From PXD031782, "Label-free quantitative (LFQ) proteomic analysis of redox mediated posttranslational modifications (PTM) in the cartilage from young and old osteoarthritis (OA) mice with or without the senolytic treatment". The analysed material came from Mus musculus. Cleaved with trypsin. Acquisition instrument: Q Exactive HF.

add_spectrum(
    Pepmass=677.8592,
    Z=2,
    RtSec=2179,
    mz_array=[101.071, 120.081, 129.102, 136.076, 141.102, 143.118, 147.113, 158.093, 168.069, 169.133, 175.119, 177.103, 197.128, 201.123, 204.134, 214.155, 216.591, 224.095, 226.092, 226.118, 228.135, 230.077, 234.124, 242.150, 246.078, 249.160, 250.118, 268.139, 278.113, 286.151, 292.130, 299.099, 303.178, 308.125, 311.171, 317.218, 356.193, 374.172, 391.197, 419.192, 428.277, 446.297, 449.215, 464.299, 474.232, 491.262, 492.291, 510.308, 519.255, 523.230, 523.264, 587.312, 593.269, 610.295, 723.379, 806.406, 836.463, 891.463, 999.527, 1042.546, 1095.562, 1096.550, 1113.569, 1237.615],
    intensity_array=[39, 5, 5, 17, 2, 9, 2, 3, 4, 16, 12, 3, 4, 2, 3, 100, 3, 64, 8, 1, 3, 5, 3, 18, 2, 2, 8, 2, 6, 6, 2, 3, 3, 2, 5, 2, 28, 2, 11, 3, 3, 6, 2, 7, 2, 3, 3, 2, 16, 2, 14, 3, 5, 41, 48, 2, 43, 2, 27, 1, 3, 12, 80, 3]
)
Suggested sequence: (+57.02)-AINYLISGYQR, probability 0.70
Measured neutral mass: 1353.704 Da
Fragment matches:
* 101.071 = a1
* 136.076 = imm(Y)
* 158.093 = y1-NH3
* 175.119 = y1
* 201.123 = internal IS
* 214.155 = a2
* 228.135 = internal IN
* 242.150 = b2
* 250.118 = internal NY-CO
* 278.113 = internal NY
* 286.151 = y2-NH3
* 292.130 = internal YQ
* 303.178 = y2
* 308.125 = internal SGY
* 356.193 = b3
* 391.197 = internal INY
* 449.215 = y3-NH3
* 491.262 = y8-H2O^2+
* 519.255 = b4
* 523.264 = y4
* 593.269 = y5-NH3
* 610.295 = y5
* 723.379 = y6
* 836.463 = y7
* 999.527 = y8
* 1095.562 = y9-H2O
* 1096.550 = y9-NH3
* 1113.569 = y9